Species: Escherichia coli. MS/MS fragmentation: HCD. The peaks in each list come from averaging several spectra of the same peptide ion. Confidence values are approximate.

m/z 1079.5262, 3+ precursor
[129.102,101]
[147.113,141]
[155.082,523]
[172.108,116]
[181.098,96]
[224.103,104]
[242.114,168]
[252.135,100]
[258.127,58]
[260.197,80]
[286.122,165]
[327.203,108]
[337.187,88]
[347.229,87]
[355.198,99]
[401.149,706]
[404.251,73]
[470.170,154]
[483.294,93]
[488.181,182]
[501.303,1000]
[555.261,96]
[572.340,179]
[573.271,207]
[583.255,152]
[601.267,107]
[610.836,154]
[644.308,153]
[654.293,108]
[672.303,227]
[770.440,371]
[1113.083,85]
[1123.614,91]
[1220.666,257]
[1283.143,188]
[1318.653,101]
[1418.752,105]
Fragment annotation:
ion	m/z
y1 +K	147.113
y2 +L	260.197
y3 +S	347.229
y4 +G	404.251
y5 +P	501.303
y6 +A	572.340
y8 +PT	770.440
y12	1123.614
y13 +P	1220.666
y13 2+	610.836
y26 2+	1283.143
y27 2+ +A	1318.653
b2 +PG	155.082
b3 +M	286.122
b4 +D	401.149
b5 +S	488.181
b6 +L	601.267
b7 +A	672.303
y1-H2O	129.102
y5-H2O	483.294
b5-H2O	470.170
b6-H2O	583.255
b7-H2O	654.293
a3	258.127
a6	573.271
a7	644.308
int PGS-H2O	224.103
int PGS	242.114
int PPG	252.135
int PGSL	355.198
Best hit: PGMDSLAPEDGSHRPAAEPTPPGAQPTAPGSLK 99%
Mods: none
Elemental formula: C138H218N40O48S
Monoisotopic mass: 3235.5568 Da
Explained intensity: 90%
Bond coverage: 15 of 32
Organism: Escherichia coli